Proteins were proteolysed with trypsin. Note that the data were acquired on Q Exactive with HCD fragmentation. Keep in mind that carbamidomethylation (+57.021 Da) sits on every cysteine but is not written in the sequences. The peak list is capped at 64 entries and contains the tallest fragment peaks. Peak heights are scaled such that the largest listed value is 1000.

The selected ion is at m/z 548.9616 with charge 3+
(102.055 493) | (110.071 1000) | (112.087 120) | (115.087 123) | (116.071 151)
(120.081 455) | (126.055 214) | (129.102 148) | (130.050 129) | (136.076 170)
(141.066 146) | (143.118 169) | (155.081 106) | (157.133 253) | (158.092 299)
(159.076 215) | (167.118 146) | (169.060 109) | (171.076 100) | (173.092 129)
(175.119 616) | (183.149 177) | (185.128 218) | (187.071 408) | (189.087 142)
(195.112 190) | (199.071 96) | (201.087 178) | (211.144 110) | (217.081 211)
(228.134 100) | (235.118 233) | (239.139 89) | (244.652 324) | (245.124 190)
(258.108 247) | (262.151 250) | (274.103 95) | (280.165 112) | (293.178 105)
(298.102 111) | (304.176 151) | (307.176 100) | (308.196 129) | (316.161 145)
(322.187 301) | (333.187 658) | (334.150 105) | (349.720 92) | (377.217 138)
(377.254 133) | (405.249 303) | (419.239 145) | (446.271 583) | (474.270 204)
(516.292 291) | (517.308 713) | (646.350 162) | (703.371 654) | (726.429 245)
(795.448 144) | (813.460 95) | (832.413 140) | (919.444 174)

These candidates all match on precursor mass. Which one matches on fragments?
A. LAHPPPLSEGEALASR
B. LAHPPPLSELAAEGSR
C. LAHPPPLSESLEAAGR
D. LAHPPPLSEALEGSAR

A.

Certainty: 0.99
Peak identities: Imm-E at 102.055; Imm-H at 110.071; Imm-R-17 at 112.087; int(AS-18) at 141.066; a2 at 157.133; y1-17 at 158.092; int(AS) at 159.076; b2-18 at 167.118; int(EG-18) at 169.060; int(EA-28) at 173.092; y1 at 175.119; int(PL-28) at 183.149; b2 at 185.128; int(EG) at 187.071; int(SE-28) at 189.087; int(PP) at 195.112; int(SE-18) at 199.071; int(EA) at 201.087; int(PL) at 211.144; int(SE) at 217.081; int(HP) at 235.118; y2-17 at 245.124; int(GEA) at 258.108; y2 at 262.151; int(SEG) at 274.103; b3-18 at 304.176; b6^2 at 307.176; int(PPL) at 308.196; y3-17 at 316.161; b3 at 322.187; y3 at 333.187; int(PPPL) at 405.249; b4 at 419.239; y4 at 446.271; b5 at 516.292; y5 at 517.308; y6 at 646.350; y7 at 703.371; b7 at 726.429; b8-18 at 795.448; b8 at 813.460; y8 at 832.413; y9 at 919.444